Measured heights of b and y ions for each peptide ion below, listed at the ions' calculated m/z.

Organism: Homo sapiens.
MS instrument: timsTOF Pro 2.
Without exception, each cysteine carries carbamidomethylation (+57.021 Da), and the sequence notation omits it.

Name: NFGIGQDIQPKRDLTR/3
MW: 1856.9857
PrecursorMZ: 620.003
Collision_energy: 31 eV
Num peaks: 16
262.119 19 b2
319.140 10 b3
389.251 14 y3
432.224 21 b4
443.267 12 y7++
504.278 14 y4
507.296 7 y8++
563.838 33 y9++
621.352 27 y10++
660.379 11 y5
685.381 25 y11++
713.892 100 y12++
770.434 16 y13++
798.944 96 y14++
872.479 10 y15++
885.526 5 y7

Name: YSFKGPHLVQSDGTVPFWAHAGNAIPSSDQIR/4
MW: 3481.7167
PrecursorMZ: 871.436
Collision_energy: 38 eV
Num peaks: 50
288.203 19 y2
353.180 18 y6++
398.171 34 b3
401.706 45 y7++
409.203 52 b7++
416.262 48 y3
458.248 9 y8++
465.745 100 b8++
515.279 67 b9++
526.266 21 b4
579.299 25 y11++
579.309 31 b10++
583.287 50 b5
618.321 31 y5
622.825 16 b11++
680.338 40 b12++
680.340 34 b6
683.347 41 y13++
705.353 16 y6
708.849 9 b13++
759.373 17 b14++
802.405 33 y7
808.907 8 b15++
811.905 39 y15++
817.399 17 b7
857.433 41 b16++
915.489 20 y8
930.483 41 b8
933.966 32 y17++
983.500 19 y18++
986.527 37 y9
1029.552 8 b9
1059.526 9 b19++
1062.535 9 y20++
1100.569 31 y10
1120.048 25 y21++
1128.055 8 b20++
1157.591 23 y11
1157.610 48 b10
1163.574 9 b21++
1227.594 42 y23++
1228.628 38 y12
1277.128 39 y24++
1284.625 41 b24++
1341.167 66 b25++
1359.669 9 b12
1436.724 9 y14
1616.807 9 b15
1616.818 16 y30++
1622.803 28 y15

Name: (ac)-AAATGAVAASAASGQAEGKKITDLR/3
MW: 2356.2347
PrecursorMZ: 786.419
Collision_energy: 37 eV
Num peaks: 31
256.129 70 b3
288.203 80 y2
357.177 56 b4
414.198 62 b5
437.279 13 y7++
485.235 90 b6
504.278 12 y4
584.304 60 b7
617.362 31 y5
629.859 79 y11++
655.341 57 b8
658.370 37 y12++
701.886 13 y13++
726.378 46 b9
737.405 29 y14++
772.923 62 y15++
816.439 39 y16++
851.958 100 y17++
887.476 52 y18++
937.010 66 y19++
972.529 64 y20++
1001.040 49 y21++
1035.527 81 b23++
1051.564 12 y22++
1059.616 12 y9
1092.069 24 b24++
1130.653 11 y10
1402.765 12 y13
1473.802 31 y14
1544.839 11 y15
1631.871 23 y16

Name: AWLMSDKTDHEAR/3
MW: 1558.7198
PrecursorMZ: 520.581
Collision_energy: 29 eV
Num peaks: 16
258.124 55 b2
371.208 35 b3
375.199 37 y3
428.717 40 y7++
486.231 100 y8++
512.258 40 y4
529.747 47 y9++
593.271 19 b10++
595.267 53 y10++
627.284 46 y5
651.809 61 y11++
728.332 42 y6
856.427 22 y7
933.450 64 b8
971.454 19 y8
1058.486 22 y9

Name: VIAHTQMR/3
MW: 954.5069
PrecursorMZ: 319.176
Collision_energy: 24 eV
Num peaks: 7
284.197 16 b3
306.159 64 y2
336.666 59 y5++
434.218 48 y3
535.266 100 y4
672.325 51 y5
743.362 12 y6

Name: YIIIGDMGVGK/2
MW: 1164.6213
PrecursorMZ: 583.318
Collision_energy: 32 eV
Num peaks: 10
204.134 89 y2
360.224 38 y4
390.239 100 b3
491.265 74 y5
606.292 82 y6
663.313 69 y7
675.371 34 b6
776.397 34 y8
889.481 40 y9
1002.565 54 y10

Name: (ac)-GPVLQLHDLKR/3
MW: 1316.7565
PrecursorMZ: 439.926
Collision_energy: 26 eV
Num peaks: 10
303.214 34 y2
334.696 75 y5++
416.298 13 y3
511.809 100 y8++
531.325 54 y4
561.343 65 y9++
668.384 86 y5
781.468 29 y6
909.526 38 y7
1022.611 51 y8

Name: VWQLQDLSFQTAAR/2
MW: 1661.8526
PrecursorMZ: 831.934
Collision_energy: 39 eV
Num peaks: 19
246.156 39 y2
286.155 64 b2
317.193 53 y3
414.214 89 b3
418.241 51 y4
527.298 22 b4
546.299 100 y5
655.356 12 b5
693.368 66 y6
770.383 11 b6
780.400 63 y7
883.467 8 b7
893.484 28 y8
970.499 20 b8
1008.511 58 y9
1136.569 26 y10
1249.654 40 y11
1377.712 32 y12
1563.791 9 y13

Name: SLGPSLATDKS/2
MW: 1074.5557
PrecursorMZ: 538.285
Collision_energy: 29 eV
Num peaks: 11
258.145 22 b3
349.172 55 y3
442.230 36 b5
450.219 65 y4
521.257 100 y5
634.341 35 y6
721.373 67 y7
727.398 23 b8
818.425 80 y8
875.447 85 y9
988.531 11 y10

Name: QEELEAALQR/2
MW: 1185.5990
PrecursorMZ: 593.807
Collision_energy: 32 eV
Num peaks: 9
303.178 36 y2
387.151 14 b3
416.262 26 y3
487.299 62 y4
500.235 7 b4
558.336 100 y5
687.378 51 y6
800.462 23 y7
929.505 33 y8

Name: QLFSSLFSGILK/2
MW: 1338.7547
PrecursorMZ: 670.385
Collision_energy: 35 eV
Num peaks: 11
260.197 42 y2
373.281 32 y3
389.218 25 b3
430.302 39 y4
476.250 15 b4
517.334 41 y5
664.403 81 y6
777.487 36 y7
864.519 20 y8
951.551 100 y9
1098.619 26 y10

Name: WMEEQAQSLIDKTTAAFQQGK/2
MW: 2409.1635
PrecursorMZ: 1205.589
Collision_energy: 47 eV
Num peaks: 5
460.251 48 y4
850.442 100 y8
1079.584 44 y10
1103.483 77 b9
1194.611 85 y11

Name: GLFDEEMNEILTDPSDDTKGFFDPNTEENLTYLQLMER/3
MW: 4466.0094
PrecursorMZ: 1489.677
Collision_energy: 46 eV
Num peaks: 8
548.286 94 y4
822.334 35 b7
1065.419 100 b9
1178.503 29 b10
1291.588 94 b11
1309.068 68 b23++
1480.685 32 y25++
1507.662 100 b13